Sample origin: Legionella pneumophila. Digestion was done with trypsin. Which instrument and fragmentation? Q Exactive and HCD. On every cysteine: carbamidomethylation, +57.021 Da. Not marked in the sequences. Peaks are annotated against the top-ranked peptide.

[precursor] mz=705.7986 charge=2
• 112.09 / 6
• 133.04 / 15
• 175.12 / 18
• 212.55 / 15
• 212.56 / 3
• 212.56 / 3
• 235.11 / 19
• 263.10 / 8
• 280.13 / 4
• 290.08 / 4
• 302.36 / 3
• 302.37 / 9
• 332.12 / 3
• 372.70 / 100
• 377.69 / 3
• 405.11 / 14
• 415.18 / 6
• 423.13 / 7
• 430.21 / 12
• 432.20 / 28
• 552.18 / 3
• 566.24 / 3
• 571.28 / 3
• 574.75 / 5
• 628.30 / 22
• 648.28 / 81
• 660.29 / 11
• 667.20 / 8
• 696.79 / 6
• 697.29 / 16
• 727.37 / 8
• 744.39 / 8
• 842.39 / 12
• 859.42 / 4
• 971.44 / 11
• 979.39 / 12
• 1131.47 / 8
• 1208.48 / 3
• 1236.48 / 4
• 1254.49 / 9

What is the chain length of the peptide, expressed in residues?
It contains 11 residues.

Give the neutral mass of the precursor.
From (m/z − 1.00728) × 2 we get 1409.583 Da.

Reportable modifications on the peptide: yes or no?
No, none.

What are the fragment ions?
175.12 = y1 +R, 432.20 = y3 +PC, 744.39 = y6 +VGR, 372.70 = y6++, 859.42 = y7 +D, 430.21 = y7++, 574.75 = y9++ +CE, 648.28 = y10++ +F, 263.10 = b2 +DF, 423.13 = b3 +C, 552.18 = b4 +E, 667.20 = b5 +D, 979.39 = b8 +VGR, 1236.48 = b10 +PC, 415.18 = y3-NH3, 571.28 = y4-NH3, 628.30 = y5-NH3, 727.37 = y6-NH3, 842.39 = y7-NH3, 971.44 = y8-NH3, 1131.47 = y9-NH3, 566.24 = y9-NH3++, 235.11 = a2, 1208.48 = a10, 696.79 = parent-H2O++, 697.29 = parent-NH3++, 290.08 = internal-CE, 405.11 = internal-CED, 112.09 = immonium R-NH3, 133.04 = immonium C(cam)

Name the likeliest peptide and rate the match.
DFCEDVGRPCR
Conf.: 0.99